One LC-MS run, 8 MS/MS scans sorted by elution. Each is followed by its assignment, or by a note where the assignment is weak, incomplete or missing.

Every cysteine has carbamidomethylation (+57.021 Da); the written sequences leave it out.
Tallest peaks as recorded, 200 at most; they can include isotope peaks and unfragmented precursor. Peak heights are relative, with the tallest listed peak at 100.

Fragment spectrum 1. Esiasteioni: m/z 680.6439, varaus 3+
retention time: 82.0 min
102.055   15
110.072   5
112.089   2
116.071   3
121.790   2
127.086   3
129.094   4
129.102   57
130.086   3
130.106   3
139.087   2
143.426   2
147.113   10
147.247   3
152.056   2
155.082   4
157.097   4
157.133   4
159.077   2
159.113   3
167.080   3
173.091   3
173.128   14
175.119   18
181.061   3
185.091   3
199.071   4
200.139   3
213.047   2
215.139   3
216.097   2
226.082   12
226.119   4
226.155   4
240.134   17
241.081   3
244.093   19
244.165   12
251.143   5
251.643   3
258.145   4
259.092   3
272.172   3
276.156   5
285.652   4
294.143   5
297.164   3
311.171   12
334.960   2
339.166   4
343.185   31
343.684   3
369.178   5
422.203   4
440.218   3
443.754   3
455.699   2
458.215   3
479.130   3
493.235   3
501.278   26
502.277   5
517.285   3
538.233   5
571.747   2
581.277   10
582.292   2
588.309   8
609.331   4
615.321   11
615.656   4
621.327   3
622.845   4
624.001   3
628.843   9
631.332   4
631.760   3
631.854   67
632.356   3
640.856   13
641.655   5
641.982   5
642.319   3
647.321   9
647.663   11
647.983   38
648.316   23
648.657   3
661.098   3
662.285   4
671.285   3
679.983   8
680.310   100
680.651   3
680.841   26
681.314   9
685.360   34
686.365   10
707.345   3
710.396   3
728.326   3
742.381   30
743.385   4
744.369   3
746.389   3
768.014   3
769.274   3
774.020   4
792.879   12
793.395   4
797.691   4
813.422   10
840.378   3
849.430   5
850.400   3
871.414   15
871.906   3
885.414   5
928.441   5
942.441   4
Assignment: ENITAKAS(ph)SEDAGPSPQTR selected as M+1 - 0.50 / ENITAKASS(ph)EDAGPSPQTR selected as M+1 - 0.30 / ENIT(ph)AKASSEDAGPSPQTR selected as M+1 - 0.20
The peaks do not settle the modification site.
Identified fragments, taking the likeliest candidate: 102.06: a1+ | 175.12: y1+ | 216.10: a2+ | 226.08: b2-H2O+ | 226.12: int. AGP | 244.09: b2+ | 251.14: y4++ | 251.64: y4++ M+1 | 285.65: y5-H2O++ | 339.17: b3-H2O+ | 343.19: y6++ | 343.68: y6++ M+1 | 440.22: b4-H2O+ | 501.28: y4+ | 502.28: y4+ M+1 | 588.31: y5+ | 680.31: precursor+++ | 680.65: precursor+++ M+1 | 685.36: y6+ | 686.37: y6+ M+1 | 742.38: y7+ | 743.39: y7+ M+1 | 792.88: y16-H3PO4++ | 813.42: y8+ | 849.43: y17-H3PO4++ | 928.44: y9+

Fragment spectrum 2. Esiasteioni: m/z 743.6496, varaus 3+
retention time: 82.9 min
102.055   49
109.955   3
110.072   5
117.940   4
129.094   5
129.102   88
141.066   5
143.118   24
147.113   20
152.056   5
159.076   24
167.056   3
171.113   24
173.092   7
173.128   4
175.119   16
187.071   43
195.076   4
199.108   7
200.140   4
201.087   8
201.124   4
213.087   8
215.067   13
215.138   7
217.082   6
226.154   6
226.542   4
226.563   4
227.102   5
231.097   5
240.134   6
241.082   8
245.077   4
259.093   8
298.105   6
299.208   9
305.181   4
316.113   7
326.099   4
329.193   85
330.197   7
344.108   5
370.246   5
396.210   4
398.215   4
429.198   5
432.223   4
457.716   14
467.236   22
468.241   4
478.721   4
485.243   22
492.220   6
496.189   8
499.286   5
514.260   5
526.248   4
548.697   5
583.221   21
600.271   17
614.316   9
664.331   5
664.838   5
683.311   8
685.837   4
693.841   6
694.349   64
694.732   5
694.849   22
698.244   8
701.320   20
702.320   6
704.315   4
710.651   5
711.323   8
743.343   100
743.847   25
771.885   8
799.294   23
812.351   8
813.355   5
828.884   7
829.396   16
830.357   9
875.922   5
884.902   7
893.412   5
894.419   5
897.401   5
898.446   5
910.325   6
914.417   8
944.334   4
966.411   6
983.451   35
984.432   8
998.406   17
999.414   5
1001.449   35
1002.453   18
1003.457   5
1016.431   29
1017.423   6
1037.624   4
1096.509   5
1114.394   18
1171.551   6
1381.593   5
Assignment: KAVAEEDNGSIGEETDSS(ph)PGR selected as M+1 - 0.98
Calculated mass: 2226.9278 Da
Order not shown by the fragments: K1-A2, E6-N8, P19-G20
Identified fragments: 102.06: immonium E | 175.12: y1+ | 200.14: b2+ | 299.21: b3+ | 316.11: int. GEE | 329.19: y3+ | 330.20: y3+ M+1 | 370.25: b4+ | 398.22: y4-H3PO4+ | 429.20: b8++ | 457.72: b9++ | 485.24: y5-H3PO4+ | 492.22: b10-H2O++ | 496.19: y4+ | 499.29: b5+ | 548.70: y10-H2O++ | 583.22: y5+ | 600.27: y6-H3PO4+ | 698.24: y6+ | 701.32: y7-H3PO4+ | 702.32: y7-H3PO4+ M+1 | 710.65: precursor-H3PO4+++ | 799.29: y7+ | 830.36: y8-H3PO4+ | 897.40: b9-NH3+ | 910.33: y8-H2O+ | 914.42: b9+ | 983.45: b10-H2O+ | 984.43: b10-NH3+ | 1001.45: b10+ | 1002.45: b10+ M+1 | 1003.46: b10+ M+2 | 1016.43: y10-H3PO4+ | 1096.51: b11-H2O+ | 1114.39: y10+ | 1171.55: b12+

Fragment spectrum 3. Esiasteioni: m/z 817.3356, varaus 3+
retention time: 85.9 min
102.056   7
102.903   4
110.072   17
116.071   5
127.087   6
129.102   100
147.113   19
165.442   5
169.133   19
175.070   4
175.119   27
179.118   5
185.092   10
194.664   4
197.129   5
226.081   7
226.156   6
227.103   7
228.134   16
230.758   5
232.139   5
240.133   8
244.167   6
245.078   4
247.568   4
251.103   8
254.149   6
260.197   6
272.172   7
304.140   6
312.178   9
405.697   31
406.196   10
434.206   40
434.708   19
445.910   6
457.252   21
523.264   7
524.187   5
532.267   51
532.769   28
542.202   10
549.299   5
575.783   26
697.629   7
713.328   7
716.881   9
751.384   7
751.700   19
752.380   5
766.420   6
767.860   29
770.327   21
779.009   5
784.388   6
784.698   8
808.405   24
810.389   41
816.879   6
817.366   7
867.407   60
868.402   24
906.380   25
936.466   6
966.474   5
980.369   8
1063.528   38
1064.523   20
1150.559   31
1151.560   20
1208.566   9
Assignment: SSS(ph)PHSS(ph)PGNTVSPVGPGSQEHR selected as M+2 - 0.25 / SSS(ph)PHS(ph)SPGN(deam)TVSPVGPGSQEHR selected as M+1 - 0.20 / SSSPHS(ph)S(ph)PGNTVSPVGPGSQEHR selected as M+2 - 0.15 / SSS(ph)PHS(ph)SPGNTVSPVGPGSQEHR selected as M+2 - 0.10
Identified fragments, taking the likeliest candidate: 102.06: immonium E | 110.07: immonium H | 169.13: int. PV-CO | 175.07: b2+ | 175.12: y1+ | 185.09: int. SP | 197.13: int. PV | 254.15: int. PVG | 312.18: y2+ | 405.70: y7++ | 406.20: y7++ M+1 | 434.21: y8++ | 434.71: y8++ M+1 | 523.26: y10-H2O++ | 532.27: y10++ | 532.77: y10++ M+1 | 575.78: y11++ | 713.33: y6+ | 810.39: y7+ | 867.41: y8+ | 966.47: y9+ | 1063.53: y10+ | 1064.52: y10+ M+1 | 1150.56: y11+ | 1151.56: y11+ M+1

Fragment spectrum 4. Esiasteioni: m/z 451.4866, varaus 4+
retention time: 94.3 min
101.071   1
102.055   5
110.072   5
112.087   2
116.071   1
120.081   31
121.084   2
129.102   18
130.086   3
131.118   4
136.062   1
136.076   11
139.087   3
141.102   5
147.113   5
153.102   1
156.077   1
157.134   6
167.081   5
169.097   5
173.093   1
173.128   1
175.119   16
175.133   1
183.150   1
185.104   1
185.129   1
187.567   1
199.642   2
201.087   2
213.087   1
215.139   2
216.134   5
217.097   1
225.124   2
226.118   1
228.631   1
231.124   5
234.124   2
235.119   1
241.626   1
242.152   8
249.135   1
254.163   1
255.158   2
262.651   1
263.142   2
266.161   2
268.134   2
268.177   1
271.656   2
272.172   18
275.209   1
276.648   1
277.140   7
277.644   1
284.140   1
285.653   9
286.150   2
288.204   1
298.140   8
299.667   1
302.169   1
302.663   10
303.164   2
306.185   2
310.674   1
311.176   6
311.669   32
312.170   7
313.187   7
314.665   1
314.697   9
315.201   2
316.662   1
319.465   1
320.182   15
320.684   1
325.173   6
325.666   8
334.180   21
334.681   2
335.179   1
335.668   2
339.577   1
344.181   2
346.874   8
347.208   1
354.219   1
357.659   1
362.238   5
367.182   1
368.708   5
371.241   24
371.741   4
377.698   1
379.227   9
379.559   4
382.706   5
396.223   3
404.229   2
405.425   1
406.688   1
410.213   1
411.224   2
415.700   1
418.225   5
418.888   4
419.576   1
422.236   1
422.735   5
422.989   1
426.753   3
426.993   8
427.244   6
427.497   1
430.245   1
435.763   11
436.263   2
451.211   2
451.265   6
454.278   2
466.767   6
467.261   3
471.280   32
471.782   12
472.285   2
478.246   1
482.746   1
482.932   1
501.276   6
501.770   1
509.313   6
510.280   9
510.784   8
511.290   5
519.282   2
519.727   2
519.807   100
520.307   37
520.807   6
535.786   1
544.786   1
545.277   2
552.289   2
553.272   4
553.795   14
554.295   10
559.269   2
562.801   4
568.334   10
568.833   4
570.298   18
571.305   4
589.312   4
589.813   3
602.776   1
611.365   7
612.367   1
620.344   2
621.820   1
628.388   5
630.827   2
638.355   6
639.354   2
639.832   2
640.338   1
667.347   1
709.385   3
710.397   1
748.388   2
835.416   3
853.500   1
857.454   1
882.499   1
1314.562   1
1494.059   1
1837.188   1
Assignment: LQAITASSANLRHS(ph)PR selected as M+1 - 0.80 / LQAITASS(ph)ANLRHSPR selected as M+1 - 0.05
The peaks do not settle the modification site.
Identified fragments, taking the likeliest candidate: 101.07: immonium Q | 110.07: immonium H | 112.09: immonium R-NH3 | 175.12: y1+ | 225.12: b2-NH3+ | 242.15: b2+ | 254.16: y2-H2O+ | 272.17: y2+ | 313.19: b3+ | 357.66: y5-H2O++ | 466.77: y8-H3PO4++ | 509.31: b5-H2O+ | 510.28: y9-H3PO4++ | 510.78: y9-H3PO4++ M+1 | 511.29: y9-H3PO4++ M+2 | 553.80: y10-H3PO4++ | 554.30: y10-H3PO4++ M+1 | 559.27: y9++ | 589.31: y11-H3PO4++ | 589.81: y11-H3PO4++ M+1 | 639.83: y12-H3PO4++ | 640.34: y12-H3PO4++ M+1

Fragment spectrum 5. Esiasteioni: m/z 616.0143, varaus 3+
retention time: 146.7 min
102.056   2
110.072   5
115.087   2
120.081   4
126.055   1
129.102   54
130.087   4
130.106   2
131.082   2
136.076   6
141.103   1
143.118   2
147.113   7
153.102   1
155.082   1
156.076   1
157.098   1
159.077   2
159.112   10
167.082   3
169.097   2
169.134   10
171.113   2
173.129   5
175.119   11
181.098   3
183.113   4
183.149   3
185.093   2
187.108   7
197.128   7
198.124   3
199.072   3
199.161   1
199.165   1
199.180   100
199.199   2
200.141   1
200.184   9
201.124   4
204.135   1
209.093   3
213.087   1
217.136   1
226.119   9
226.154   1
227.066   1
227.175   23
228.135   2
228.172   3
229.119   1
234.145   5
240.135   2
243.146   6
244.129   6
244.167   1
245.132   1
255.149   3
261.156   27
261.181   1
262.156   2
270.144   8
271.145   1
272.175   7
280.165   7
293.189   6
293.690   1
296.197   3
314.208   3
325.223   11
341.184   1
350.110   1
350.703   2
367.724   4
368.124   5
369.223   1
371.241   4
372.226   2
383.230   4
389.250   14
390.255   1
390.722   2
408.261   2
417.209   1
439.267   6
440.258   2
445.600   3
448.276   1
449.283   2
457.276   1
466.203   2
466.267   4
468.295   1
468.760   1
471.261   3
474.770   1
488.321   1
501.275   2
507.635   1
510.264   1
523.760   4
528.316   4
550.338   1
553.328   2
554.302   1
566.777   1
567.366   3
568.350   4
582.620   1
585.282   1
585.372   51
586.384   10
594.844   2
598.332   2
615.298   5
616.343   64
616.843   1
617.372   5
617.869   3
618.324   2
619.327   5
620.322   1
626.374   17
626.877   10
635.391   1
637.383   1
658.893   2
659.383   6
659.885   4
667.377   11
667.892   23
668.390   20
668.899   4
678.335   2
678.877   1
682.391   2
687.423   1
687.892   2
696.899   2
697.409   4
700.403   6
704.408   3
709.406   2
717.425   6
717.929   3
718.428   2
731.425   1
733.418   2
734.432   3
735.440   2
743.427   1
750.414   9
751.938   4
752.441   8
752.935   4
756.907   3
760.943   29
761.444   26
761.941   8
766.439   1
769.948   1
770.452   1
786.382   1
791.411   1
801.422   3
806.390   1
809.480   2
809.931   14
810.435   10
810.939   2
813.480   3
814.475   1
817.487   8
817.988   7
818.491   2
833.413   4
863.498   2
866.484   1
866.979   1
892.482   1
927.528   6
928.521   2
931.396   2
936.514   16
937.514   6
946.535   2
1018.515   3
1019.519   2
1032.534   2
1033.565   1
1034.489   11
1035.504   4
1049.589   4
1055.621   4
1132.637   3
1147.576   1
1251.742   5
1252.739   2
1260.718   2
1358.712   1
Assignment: IISVT(ph)PVKNIDPVKNK selected as M+1 - 0.99
Calculated mass: 1844.0173 Da
Order not shown by the fragments: V4-T5, P6-V7
Identified fragments: 129.10: y1-H2O+ | 130.09: y1-NH3+ | 130.11: y1-H2O+ M+1 | 131.08: y2++ | 147.11: y1+ | 159.11: int. SV-CO | 169.10: int. SV-H2O | 169.13: int. PV-CO | 173.13: int. IS-CO | 183.11: int. IS-H2O | 185.09: int. DP-CO | 187.11: int. SV | 197.13: int. PV | 199.18: a2+ | 200.14: int. NI-CO | 200.18: a2+ M+1 | 201.12: int. IS | 213.09: int. DP | 227.18: b2+ | 228.14: int. NI | 228.17: int. VK | 229.12: int. ID | 243.15: y2-H2O+ | 244.13: y2-NH3+ | 245.13: y2-NH3+ M+1 | 261.16: y2+ | 262.16: y2+ M+1 | 293.19: y5++ | 293.69: y5++ M+1 | 296.20: b3-H2O+ | 314.21: b3+ | 325.22: int. PVK | 350.11: int. SVT(ph)-H2O | 350.70: y6++ | 368.12: int. SVT(ph) | 371.24: y3-H2O+ | 372.23: y3-NH3+ | 389.25: y3+ | 390.26: y3+ M+1 | 439.27: int. PVKN | 488.32: y4+ | 528.32: y9++ | 568.35: y5-NH3+ | 585.37: y5+ | 626.37: y11++ | 626.88: y11++ M+1 | 667.38: int. PVKNID | 667.89: y12-H3PO4++ | 668.39: y12-H3PO4++ M+1 | 682.39: y6-H2O+ | 700.40: y6+ | 717.43: y13-H3PO4++ | 717.93: y13-H3PO4++ M+1 | 718.43: y13-H3PO4++ M+2 | 760.94: y14-H3PO4++ | 761.44: y14-H3PO4++ M+1 | 761.94: y14-H3PO4++ M+2 | 801.42: y14-NH3++ | 809.93: y14++ | 810.44: y14++ M+1 | 810.94: y14++ M+2 | 813.48: y7+ | 817.49: y15-H3PO4++ | 817.99: y15-H3PO4++ M+1 | 818.49: y15-H3PO4++ M+2 | 927.53: y8+ | 1055.62: y9+ | 1251.74: y11+ | 1252.74: y11+ M+1

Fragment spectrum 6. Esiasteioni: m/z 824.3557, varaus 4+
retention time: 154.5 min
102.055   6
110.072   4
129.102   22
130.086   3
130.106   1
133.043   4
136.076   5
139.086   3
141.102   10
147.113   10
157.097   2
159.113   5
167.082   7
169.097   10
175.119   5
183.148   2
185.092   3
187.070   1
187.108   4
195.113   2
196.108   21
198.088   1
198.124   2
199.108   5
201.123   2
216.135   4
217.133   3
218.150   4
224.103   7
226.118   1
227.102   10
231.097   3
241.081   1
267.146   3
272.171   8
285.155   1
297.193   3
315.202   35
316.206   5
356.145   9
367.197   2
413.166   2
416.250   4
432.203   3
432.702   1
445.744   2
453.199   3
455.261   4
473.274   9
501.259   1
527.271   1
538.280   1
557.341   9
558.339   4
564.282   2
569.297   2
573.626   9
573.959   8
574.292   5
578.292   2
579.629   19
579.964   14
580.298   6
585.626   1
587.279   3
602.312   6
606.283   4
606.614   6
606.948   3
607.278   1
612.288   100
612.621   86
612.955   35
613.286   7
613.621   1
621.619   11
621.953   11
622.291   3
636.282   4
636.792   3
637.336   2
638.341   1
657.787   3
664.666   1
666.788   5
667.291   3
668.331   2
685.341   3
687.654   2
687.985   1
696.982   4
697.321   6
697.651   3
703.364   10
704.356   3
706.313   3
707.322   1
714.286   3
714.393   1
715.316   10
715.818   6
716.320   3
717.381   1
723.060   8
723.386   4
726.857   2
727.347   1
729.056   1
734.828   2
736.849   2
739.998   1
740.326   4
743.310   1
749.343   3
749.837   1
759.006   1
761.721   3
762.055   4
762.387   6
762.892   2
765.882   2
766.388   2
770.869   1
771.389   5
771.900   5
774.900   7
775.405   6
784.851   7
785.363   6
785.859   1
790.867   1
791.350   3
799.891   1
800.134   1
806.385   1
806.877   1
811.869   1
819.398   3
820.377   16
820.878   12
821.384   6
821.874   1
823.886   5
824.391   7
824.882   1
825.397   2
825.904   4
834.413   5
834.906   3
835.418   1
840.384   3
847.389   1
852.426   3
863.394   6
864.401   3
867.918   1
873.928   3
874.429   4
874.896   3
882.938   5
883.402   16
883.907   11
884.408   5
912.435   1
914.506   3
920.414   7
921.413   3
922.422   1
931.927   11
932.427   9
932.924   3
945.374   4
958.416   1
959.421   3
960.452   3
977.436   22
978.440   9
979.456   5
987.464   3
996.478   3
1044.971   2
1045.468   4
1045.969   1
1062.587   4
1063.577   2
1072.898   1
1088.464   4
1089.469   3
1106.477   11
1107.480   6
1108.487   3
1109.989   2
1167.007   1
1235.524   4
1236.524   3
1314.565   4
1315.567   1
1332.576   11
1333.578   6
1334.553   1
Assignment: KSSFNVS(ph)DVARPEAAGS(ph)PPEEGGCTEGTPAK selected as M+2 - 0.75 / KSS(ph)FNVSDVARPEAAGS(ph)PPEEGGCTEGTPAK selected as M+2 - 0.20
The peaks do not settle the modification site.
Identified fragments, taking the likeliest candidate: 102.06: immonium E | 129.10: y1-H2O+ | 130.09: y1-NH3+ | 130.11: y1-H2O+ M+1 | 133.04: immonium C(cam) | 147.11: y1+ | 198.12: b2-H2O+ | 199.11: b2-NH3+ | 201.12: y2-NH3+ | 216.14: b2+ | 218.15: y2+ | 285.16: b3-H2O+ | 297.19: y3-H2O+ | 315.20: y3+ | 316.21: y3+ M+1 | 356.15: int. PEE | 413.17: int. PEEG | 416.25: y4+ | 432.20: y8++ | 432.70: y8++ M+1 | 453.20: int. PPEE | 455.26: y5-H2O+ | 473.27: y5+ | 564.28: b5+ | 602.31: y6+ | 657.79: y13-H2O++ | 666.79: y13++ | 667.29: y13++ M+1 | 703.36: y7+ | 706.31: y14-H2O++ | 715.32: y14++ | 715.82: y14++ M+1 | 716.32: y14++ M+2 | 740.33: b13-H2O++ | 749.34: b13++ | 771.39: b15-H3PO4++ | 784.85: b14++ | 799.89: b16-H3PO4++ | 811.87: b15-NH3++ | 820.38: b15++ | 820.88: b15++ M+1 | 821.38: b15++ M+2 | 840.38: b16-NH3++ | 847.39: b8-H3PO4+ | 863.39: y8+ | 864.40: y8+ M+1 | 883.40: b17-H3PO4++ | 883.91: b17-H3PO4++ M+1 | 884.41: b17-H3PO4++ M+2 | 920.41: y9+ | 921.41: y9+ M+1 | 922.42: y9+ M+2 | 931.93: b18-H3PO4++ | 932.43: b18-H3PO4++ M+1 | 932.92: b18-H3PO4++ M+2 | 945.37: b8+ | 959.42: y10-H2O+ | 977.44: y10+ | 978.44: y10+ M+1 | 1044.97: b20-H3PO4++ | 1045.47: b20-H3PO4++ M+1 | 1045.97: b20-H3PO4++ M+2 | 1088.46: y11-H2O+ | 1089.47: y11-H2O+ M+1 | 1106.48: y11+ | 1107.48: y11+ M+1 | 1108.49: y11+ M+2 | 1235.52: y12+ | 1236.52: y12+ M+1 | 1314.57: y13-H2O+ | 1315.57: y13-H2O+ M+1 | 1332.58: y13+ | 1333.58: y13+ M+1

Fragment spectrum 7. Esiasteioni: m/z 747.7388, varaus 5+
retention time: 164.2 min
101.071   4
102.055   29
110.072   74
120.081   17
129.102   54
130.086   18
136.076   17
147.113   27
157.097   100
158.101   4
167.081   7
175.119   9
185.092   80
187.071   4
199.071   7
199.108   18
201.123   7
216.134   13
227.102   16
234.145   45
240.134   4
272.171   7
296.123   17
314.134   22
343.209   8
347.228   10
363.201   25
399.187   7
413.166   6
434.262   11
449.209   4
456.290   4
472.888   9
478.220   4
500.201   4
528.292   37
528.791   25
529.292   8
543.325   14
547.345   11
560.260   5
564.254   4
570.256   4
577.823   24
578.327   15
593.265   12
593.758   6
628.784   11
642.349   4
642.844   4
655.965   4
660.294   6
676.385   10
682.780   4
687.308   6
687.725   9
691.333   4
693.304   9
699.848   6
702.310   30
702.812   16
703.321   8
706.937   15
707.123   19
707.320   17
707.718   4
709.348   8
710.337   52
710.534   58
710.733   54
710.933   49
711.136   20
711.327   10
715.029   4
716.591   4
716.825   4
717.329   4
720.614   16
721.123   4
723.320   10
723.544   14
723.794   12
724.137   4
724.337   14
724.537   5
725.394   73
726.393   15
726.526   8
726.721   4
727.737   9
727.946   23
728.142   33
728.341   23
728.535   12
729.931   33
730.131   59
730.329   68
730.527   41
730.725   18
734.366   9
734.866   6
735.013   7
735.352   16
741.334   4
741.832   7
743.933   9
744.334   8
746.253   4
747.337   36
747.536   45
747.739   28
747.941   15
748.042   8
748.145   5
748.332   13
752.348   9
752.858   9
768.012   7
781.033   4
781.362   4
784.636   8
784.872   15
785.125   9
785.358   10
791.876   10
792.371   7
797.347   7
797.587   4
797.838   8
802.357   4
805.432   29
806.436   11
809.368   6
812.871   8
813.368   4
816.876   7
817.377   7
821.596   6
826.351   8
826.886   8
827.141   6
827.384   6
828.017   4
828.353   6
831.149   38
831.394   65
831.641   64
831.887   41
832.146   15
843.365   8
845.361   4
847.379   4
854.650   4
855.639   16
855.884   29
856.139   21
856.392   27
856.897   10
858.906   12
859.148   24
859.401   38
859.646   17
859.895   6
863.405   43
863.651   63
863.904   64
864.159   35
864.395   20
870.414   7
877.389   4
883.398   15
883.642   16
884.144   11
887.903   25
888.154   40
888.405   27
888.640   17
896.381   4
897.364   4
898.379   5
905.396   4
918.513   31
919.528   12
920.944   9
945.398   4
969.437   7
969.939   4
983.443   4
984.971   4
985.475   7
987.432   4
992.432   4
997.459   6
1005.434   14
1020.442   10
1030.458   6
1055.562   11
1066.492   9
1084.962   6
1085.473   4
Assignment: SPEGEQEDRPGLHAYEKEDS(ph)DEVHLEELSLSK selected as M+2 - 0.75 / SPEGEQEDRPGLHAY(ph)EKEDSDEVHLEELSLSK selected as M+2 - 0.15
The peaks do not settle the modification site.
Identified fragments, taking the likeliest candidate: 101.07: immonium Q | 102.06: immonium E | 110.07: immonium H | 129.10: y1-H2O+ | 130.09: y1-NH3+ | 136.08: immonium Y | 147.11: y1+ | 157.10: a2+ | 158.10: a2+ M+1 | 167.08: b2-H2O+ | 185.09: b2+ | 216.13: y2-H2O+ | 234.15: y2+ | 296.12: b3-H2O+ | 314.13: b3+ | 347.23: y3+ | 413.17: int. PEGE | 434.26: y4+ | 478.22: b13+++ | 500.20: b5+ | 528.29: y9++ | 528.79: y9++ M+1 | 529.29: y9++ M+2 | 547.35: y5+ | 577.82: y10++ | 578.33: y10++ M+1 | 642.35: y11++ | 676.39: y6+ | 699.85: y12++ | 716.83: b13++ | 717.33: b13++ M+1 | 723.32: b19+++ | 727.74: precursor-H3PO4^5 | 729.93: y31^5 | 730.13: y31^5 M+1 | 730.33: y31^5 M+2 | 730.53: y31^5 M+3 | 734.37: y13-H3PO4++ | 734.87: y13-H3PO4++ M+1 | 743.93: precursor-NH3^5 | 747.34: precursor^5 | 747.54: precursor^5 M+1 | 747.74: precursor^5 M+2 | 747.94: precursor^5 M+3 | 752.35: b14++ | 791.88: y14-H3PO4++ | 805.43: y7+ | 806.44: y7+ M+1 | 896.38: y15-H2O++ | 905.40: y15++ | 918.51: y8+ | 969.44: y16++ | 969.94: y16++ M+1 | 984.97: y17-H3PO4++ | 985.48: y17-H3PO4++ M+1 | 1055.56: y9+ | 1066.49: y18-H3PO4++

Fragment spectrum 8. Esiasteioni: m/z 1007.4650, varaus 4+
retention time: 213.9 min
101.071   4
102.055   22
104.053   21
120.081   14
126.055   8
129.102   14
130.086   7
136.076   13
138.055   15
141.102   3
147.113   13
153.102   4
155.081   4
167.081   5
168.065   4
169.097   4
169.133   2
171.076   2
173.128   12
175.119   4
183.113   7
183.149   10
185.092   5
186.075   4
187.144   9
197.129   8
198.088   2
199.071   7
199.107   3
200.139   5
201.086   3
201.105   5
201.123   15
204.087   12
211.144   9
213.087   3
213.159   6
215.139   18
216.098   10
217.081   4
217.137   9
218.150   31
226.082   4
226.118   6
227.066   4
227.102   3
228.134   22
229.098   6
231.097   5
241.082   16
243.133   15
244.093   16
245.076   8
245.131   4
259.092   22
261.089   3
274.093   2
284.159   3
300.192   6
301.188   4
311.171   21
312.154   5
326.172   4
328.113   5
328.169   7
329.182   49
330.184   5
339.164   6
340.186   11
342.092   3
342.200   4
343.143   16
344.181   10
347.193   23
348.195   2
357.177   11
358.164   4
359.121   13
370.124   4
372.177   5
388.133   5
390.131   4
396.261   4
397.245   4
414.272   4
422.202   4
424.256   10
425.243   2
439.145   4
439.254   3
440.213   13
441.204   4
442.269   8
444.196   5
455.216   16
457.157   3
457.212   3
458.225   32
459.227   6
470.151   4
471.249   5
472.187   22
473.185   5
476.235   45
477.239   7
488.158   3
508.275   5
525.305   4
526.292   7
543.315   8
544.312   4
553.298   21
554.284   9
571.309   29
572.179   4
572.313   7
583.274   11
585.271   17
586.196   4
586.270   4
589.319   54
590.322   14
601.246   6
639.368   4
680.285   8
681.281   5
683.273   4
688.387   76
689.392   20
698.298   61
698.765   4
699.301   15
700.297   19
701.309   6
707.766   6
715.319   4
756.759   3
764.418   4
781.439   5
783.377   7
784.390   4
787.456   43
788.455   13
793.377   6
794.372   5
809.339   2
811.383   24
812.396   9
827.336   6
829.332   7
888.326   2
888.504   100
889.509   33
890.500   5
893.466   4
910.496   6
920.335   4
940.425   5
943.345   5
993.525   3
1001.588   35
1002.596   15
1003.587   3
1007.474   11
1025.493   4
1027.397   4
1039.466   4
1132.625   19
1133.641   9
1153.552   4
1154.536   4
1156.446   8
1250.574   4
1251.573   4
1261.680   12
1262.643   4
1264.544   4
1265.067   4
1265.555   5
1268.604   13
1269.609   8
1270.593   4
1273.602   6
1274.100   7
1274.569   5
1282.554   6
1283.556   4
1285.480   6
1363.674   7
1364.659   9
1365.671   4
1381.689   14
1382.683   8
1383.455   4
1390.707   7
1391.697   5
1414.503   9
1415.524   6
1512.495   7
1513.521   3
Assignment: LNTLEPLEDQDLPMNELDES(ph)EEEEMITVVLEEAK selected as M+2 - 0.95 / LNTLEPLEDQDLPMN(deam)ELDES(ph)EEEEMITVVLEEAK selected as M+1 - 0.05
The 1 Da shift has two readings: isotope or deamidation.
Calculated mass: 4023.7993 Da
Order not shown by the fragments: L1-N2, P6-L7, D9-D11, P13-E22
Identified fragments, taking the likeliest candidate: 101.07: immonium Q | 102.06: immonium E | 104.05: immonium M | 129.10: y1-H2O+ | 130.09: y1-NH3+ | 147.11: y1+ | 183.15: int. PL-CO | 187.14: int. TL-CO | 197.13: int. TL-H2O | 198.09: int. NT-H2O | 199.11: int. EP-CO | 200.14: a2+ | 201.09: int. EA | 201.11: int. PM-CO | 201.12: y2-NH3+ | 211.14: int. PL | 213.16: int. VL | 215.14: int. TL | 216.10: int. NT | 217.08: int. ED-CO | 217.14: int. MI-CO | 218.15: y2+ | 227.07: int. ED-H2O | 227.10: int. EP | 228.13: b2+ | 229.10: int. PM | 231.10: int. EE-CO | 241.08: int. EE-H2O | 243.13: int. LE | 244.09: int. DQ | 245.08: int. ED | 245.13: int. MI | 259.09: int. EE | 261.09: int. EM | 300.19: int. TVV | 301.19: a3+ | 311.17: b3-H2O+ | 312.15: b3-NH3+ | 326.17: int. DLP | 329.18: b3+ | 330.18: b3+ M+1 | 340.19: int. LEP | 342.20: int. VLE | 343.14: int. PMN | 344.18: int. TLE | 347.19: y3+ | 348.20: y3+ M+1 | 357.18: int. QDL | 358.16: int. LED | 359.12: int. DQD | 370.12: int. EEE-H2O | 372.18: int. LEE | 388.13: int. EEE | 390.13: int. EEM | 414.27: a4+ | 424.26: b4-H2O+ | 425.24: b4-NH3+ | 442.27: b4+ | 455.22: int. PLED | 457.21: int. DLPM | 458.23: y4-H2O+ | 459.23: y4-H2O+ M+1 | 472.19: int. PMNE | 473.19: int. PMNE M+1 | 476.24: y4+ | 477.24: y4+ M+1 | 543.32: a5+ | 553.30: b5-H2O+ | 554.28: b5-NH3+ | 571.31: b5+ | 572.31: b5+ M+1 | 583.27: int. PLEDQ | 585.27: int. PMNEL | 586.27: int. PMNEL M+1 | 589.32: y5+ | 590.32: y5+ M+1 | 688.39: y6+ | 689.39: y6+ M+1 | 698.30: int. PLEDQD | 699.30: int. PLEDQD M+1 | 700.30: int. PMNELD | 764.42: b7-NH3+ | 781.44: b7+ | 787.46: y7+ | 788.46: y7+ M+1 | 888.50: y8+ | 889.51: y8+ M+1 | 893.47: b8-NH3+ | 910.50: b8+ | 1001.59: y9+ | 1002.60: y9+ M+1 | 1132.63: y10+ | 1261.68: y11+ | 1268.60: b11+ | 1269.61: b11+ M+1 | 1363.67: b12-H2O+ | 1364.66: b12-NH3+ | 1365.67: b12-NH3+ M+1 | 1381.69: b12+ | 1382.68: b12+ M+1 | 1390.71: y12+

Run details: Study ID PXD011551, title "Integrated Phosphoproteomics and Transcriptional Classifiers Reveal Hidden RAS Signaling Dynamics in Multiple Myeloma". Taxon: Homo sapiens. Recorded for this sample: health: multiple myeloma; strain: MM.1S; extract: phosphopeptide enrichment (Fe3+-IMAC). Proteins were digested with trypsin. Fragment spectra were generated by HCD and measured on Q Exactive Plus.